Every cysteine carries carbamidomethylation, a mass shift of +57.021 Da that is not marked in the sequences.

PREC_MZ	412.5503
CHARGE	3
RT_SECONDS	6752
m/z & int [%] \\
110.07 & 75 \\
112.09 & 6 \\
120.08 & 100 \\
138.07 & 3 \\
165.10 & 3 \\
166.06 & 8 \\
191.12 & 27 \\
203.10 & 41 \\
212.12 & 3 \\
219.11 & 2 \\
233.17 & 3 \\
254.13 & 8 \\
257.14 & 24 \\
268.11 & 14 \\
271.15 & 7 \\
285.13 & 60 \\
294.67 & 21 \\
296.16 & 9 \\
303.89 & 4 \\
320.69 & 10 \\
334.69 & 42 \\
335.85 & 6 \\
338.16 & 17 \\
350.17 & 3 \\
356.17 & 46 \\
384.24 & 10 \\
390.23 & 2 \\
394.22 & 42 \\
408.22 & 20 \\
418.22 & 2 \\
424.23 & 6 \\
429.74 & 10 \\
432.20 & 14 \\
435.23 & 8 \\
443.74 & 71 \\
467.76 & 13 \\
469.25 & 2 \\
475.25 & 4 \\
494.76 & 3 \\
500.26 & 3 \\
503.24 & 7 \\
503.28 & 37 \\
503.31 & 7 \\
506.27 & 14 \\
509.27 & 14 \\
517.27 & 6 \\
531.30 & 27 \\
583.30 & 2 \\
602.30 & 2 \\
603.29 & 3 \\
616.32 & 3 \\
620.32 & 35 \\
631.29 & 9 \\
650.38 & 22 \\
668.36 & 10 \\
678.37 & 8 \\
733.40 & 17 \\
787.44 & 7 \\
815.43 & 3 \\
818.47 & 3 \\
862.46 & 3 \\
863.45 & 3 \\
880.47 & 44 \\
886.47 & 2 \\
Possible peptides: {"AFHFLNRFPS": "secure"}
Mods: none
Formula: C60H82N16O13
Explained intensity: 67%
Backbone bonds with an ion: 7 of 9
Organism: Homo sapiens
Measured neutral mass: 1234.629 Da
Peak identities: 110.07 -> imm H; 112.09 -> imm R-NH3; 120.08 -> imm F; 191.12 -> a2; 203.10 -> y2; 219.11 -> b2; 257.14 -> internal-FH-CO; 271.15 -> internal-NR; 285.13 -> internal-FH; 338.16 -> b3-H2O; 350.17 -> y3; 356.17 -> b3; 384.24 -> internal-LNR; 418.22 -> internal-NRF; 432.20 -> internal-FHF; 435.23 -> b7-NH3^2; 443.74 -> b7^2; 475.25 -> a4; 500.26 -> y8-H2O^2; 503.24 -> b4; 506.27 -> y4; 509.27 -> y8^2; 517.27 -> b8^2; 531.30 -> internal-FLNR; 602.30 -> y5-H2O; 603.29 -> y5-NH3; 616.32 -> b5; 620.32 -> y5; 733.40 -> y6; 862.46 -> y7-H2O; 863.45 -> y7-NH3; 880.47 -> y7; 886.47 -> b7

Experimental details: The origin of the sample is Homo sapiens. MS2 fragmentation method: HCD.